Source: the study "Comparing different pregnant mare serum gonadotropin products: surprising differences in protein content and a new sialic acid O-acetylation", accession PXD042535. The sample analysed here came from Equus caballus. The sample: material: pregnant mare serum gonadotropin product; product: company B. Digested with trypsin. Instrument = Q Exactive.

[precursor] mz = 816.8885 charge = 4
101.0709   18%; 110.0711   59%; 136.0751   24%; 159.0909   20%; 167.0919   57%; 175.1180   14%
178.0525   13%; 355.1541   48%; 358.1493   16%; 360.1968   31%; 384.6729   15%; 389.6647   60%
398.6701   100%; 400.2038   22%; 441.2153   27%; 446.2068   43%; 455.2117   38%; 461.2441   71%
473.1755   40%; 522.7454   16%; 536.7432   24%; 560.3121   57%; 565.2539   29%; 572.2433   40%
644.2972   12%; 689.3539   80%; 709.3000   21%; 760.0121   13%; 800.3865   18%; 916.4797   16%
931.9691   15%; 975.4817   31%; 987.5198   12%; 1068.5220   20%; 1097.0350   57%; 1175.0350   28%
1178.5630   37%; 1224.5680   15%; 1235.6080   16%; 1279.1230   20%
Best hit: (cam)-HYDVHSLYGWSQTRPTYEAVQEVTGQR (confidence 40%); or H(cam)YDVHSLYGWSQTRPTYEAVQEVTGQR (confidence 35%)
The peaks do not settle the modification site.
Observed mass: 3263.525 Da
Labelled peaks under the best match: 101.07 -> immonium Q, 110.07 -> immonium H, 136.08 -> immonium Y, 159.09 -> immonium W, 167.09 -> a1, 175.12 -> y1, 355.15 -> b5++, 358.15 -> b2, 360.20 -> y3, 389.66 -> b6-H2O++, 398.67 -> b6++, 400.20 -> y7-H2O++, 446.21 -> b7-H2O++, 455.21 -> b7++, 461.24 -> y4, 473.18 -> b3, 536.74 -> b8++, 560.31 -> y5, 565.25 -> b9++, 572.24 -> b4, 689.35 -> y6, 709.30 -> b5, 760.01 -> b18+++, 800.39 -> y7-NH3, 916.48 -> y8, 931.97 -> y16++, 975.48 -> y17++, 987.52 -> y9, 1068.52 -> y18++, 1097.04 -> y19++, 1175.04 -> b19++, 1178.56 -> y20++, 1224.57 -> b20++